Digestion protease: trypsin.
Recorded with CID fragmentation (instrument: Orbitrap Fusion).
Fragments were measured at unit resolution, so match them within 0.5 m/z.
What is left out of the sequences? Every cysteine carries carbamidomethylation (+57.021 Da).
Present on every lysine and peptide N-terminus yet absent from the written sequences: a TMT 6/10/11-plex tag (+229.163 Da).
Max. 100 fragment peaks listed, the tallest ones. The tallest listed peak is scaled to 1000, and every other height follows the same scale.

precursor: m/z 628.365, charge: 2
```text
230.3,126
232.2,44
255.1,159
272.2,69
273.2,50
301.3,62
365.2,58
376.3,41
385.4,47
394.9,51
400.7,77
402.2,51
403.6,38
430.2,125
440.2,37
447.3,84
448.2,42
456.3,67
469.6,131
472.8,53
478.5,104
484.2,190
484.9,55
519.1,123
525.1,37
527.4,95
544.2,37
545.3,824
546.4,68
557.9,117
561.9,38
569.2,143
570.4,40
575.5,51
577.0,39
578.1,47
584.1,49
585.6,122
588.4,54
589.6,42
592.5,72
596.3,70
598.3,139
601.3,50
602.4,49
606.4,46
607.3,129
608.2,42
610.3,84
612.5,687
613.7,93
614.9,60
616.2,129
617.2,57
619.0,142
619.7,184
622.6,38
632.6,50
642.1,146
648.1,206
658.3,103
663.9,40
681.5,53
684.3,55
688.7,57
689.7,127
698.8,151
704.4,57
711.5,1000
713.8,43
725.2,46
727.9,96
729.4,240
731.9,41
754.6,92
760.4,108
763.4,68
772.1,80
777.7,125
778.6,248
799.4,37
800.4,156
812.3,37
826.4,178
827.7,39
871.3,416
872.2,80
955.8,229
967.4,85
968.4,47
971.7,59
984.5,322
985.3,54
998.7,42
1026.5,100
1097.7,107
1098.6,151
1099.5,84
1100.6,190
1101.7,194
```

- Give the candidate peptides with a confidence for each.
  {"AEDLAAALPR": "almost certain, 99%"}

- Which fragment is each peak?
  y7 = 711.5; b3 = 545.3; b7 = 871.3; b8 = 984.5; b5 = 729.4; y8 = 826.4; y2-NH3 = 255.1; b6 = 800.4; y6 = 598.3; b2 = 430.2; y9++ = 478.5; b4 = 658.3; y5 = 527.4; b7 iso1 = 872.2; y2 = 272.2; b3 iso1 = 546.4; y4 = 456.3; b1 = 301.3; b8 iso1 = 985.3; a2 = 402.2

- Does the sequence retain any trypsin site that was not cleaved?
  None were missed.

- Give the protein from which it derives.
  Lupus brain antigen (PAPYR_366, A0ABQ8UXD1), residues 1250 to 1259.

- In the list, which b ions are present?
  b1, b2, b3, b4, b5, b6, b7 and b8.